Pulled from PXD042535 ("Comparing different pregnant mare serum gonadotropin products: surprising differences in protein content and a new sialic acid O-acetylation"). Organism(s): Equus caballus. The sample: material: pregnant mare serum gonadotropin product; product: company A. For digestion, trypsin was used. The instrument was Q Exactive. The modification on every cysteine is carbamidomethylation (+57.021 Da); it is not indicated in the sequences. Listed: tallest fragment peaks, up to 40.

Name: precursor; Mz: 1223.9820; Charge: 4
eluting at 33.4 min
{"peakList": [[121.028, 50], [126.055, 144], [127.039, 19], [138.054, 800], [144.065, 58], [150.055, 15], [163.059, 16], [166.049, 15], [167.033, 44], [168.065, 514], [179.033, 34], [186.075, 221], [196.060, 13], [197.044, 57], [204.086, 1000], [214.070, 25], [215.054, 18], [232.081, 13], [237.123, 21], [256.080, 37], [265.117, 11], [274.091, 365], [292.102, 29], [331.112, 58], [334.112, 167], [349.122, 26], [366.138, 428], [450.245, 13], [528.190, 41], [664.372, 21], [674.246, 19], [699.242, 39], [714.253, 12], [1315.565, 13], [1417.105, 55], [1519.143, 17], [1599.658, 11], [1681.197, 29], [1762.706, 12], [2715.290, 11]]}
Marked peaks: none
Peptide call: no reliable match
Observed mass: 4891.899 Da